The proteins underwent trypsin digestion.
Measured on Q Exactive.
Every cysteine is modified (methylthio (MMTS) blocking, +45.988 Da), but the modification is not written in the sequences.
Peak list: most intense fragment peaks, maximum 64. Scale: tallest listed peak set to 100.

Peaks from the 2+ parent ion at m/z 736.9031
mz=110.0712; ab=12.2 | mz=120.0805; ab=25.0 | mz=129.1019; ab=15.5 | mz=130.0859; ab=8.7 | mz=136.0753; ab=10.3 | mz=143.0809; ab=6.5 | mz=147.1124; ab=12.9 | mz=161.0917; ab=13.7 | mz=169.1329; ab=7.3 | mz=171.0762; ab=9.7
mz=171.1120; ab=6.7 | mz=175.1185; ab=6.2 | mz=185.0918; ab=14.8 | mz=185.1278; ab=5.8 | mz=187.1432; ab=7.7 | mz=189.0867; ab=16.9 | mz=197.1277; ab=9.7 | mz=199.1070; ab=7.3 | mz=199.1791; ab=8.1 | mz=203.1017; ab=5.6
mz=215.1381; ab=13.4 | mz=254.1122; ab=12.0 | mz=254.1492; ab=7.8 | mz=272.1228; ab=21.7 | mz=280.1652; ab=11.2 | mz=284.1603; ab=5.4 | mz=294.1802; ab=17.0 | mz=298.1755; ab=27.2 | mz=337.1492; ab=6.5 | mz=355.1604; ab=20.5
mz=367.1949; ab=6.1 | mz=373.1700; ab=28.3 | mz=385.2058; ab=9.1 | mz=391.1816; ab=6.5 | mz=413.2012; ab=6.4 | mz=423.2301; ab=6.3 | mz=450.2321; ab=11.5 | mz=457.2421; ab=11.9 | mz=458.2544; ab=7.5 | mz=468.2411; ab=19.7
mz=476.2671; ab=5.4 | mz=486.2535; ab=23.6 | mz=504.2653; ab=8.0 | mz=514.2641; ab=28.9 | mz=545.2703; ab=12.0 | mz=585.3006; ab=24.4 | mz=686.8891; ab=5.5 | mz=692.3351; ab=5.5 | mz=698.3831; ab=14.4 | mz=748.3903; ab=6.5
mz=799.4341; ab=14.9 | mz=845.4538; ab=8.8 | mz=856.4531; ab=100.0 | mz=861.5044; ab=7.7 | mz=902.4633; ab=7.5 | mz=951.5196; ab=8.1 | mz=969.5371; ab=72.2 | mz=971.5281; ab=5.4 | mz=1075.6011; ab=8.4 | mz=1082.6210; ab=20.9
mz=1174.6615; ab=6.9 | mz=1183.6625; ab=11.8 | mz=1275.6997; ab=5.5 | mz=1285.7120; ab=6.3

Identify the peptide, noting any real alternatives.
- TSTTLIGTLAGYFK [0.99]

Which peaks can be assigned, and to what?
y1 at 147.1124, y2 at 294.1802, y3 at 457.2421, y4 at 514.2641, y5 at 585.3006, y6 at 698.3831, y7 at 799.4341, y8 at 856.4531, y9 at 969.5371, y10 at 1082.6210, y11 at 1183.6625, b2 at 189.0867, b4 at 391.1816, b5 at 504.2653, y1-H2O at 129.1019, y1-NH3 at 130.0859, y9-H2O at 951.5196, y9-H2O++ at 476.2671, b2-H2O at 171.0762, b3-H2O at 272.1228, b4-H2O at 373.1700, b5-H2O at 486.2535, a2 at 161.0917, int IG at 171.1120, int TT-H2O at 185.0918, int LA at 185.1278, int TL-CO at 187.1432, int TL-H2O at 197.1277, int TT at 203.1017, int TL at 215.1381, F immonium at 120.0805, Y immonium at 136.0753

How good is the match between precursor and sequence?
Compared with the calculated m/z (736.9034), the error amounts to -0.4 ppm.

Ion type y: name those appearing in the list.
y1, y2, y3, y4, y5, y6, y7, y8, y9, y10 and y11.

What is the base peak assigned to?
It is y8 at m/z 856.4531: the last 8 residues (GTLAGYFK), charge 1+.

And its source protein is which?
Importin beta-like protein KAP122 (KAP122, P32767), residues 607 to 620.